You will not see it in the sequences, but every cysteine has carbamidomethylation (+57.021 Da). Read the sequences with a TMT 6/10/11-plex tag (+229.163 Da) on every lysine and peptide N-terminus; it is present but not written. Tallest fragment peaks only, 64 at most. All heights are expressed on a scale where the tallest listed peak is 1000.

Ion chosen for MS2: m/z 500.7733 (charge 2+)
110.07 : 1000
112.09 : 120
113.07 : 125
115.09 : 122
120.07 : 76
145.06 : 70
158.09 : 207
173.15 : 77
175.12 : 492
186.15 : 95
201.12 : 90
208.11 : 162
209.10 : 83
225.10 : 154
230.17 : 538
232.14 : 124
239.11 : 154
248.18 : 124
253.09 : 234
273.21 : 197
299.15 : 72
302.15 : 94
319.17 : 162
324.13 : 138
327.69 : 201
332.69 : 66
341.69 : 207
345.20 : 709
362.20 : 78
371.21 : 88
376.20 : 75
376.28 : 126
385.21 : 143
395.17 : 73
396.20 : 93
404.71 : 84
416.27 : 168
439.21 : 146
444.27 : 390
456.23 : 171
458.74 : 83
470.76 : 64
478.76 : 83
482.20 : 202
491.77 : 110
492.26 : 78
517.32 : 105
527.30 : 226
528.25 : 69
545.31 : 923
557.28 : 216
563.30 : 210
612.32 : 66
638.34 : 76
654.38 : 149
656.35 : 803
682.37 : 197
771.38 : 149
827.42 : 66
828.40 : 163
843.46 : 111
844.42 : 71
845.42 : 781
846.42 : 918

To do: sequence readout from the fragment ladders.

For precursor m/z 500.7733 and charge 2+: neutral mass 999.532 Da.

Starting from water plus a proton (19.018), the y series reads from the C-terminus:
y1 175.12: +156.10 = R
y2 232.14: +57.02 = G
y3 319.17: +87.03 = S
y4 456.23: +137.06 = H
y5 557.28: +101.05 = T
y6 656.35: +99.07 = V
The last y ion falls 344.19 short of MH+, which corresponds to maybe D, after taking off the terminal +229.16

b series (read from the N-terminus; start 1.007, a proton):
b1 345.20: +344.19 = maybe D, after taking off the terminal +229.16
b2 444.27: +99.07 = V
b3 545.31: +101.04 = T
b4 682.37: +137.06 = H
Step from the last b ion to MH+ less water: 300.16 = unidentified residues

That gives [344.19]VTHSGR; these steps do not settle the rest.

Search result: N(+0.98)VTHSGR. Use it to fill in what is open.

(+229.16)-N(+0.98) weighs 344.190, for the gap of 344.19.
Whole peptide: calculated 999.530 Da, measured 999.532.

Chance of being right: 99%
Fragment matches:
- 110.07: Imm-H
- 545.31: b3
- 656.35: y6
- 345.20: b1
- 230.17: cleaved tag
- 175.12: y1
- 444.27: b2
- 527.30: b3-H2O
- 557.28: y5
- 158.09: y1-NH3
- 341.69: b4++
- 682.37: b4
- 456.23: y4
- 416.27: a2
- 319.17: y3
- 225.10: HS internal
- 239.11: TH internal
- 654.38: a4
- 439.21: y4-NH3
- 385.21: b5++
- 232.14: y2
- 112.09: Imm-R-NH3
- 491.77: parent-H2O++
- 517.32: a3
- 302.15: y3-NH3
- 201.12: VT internal
- 404.71: b6-H2O++
- 492.26: parent-NH3++
- 638.34: y6-H2O
- 376.20: b5-H2O++
- 145.06: SG internal
- 332.69: b4-H2O++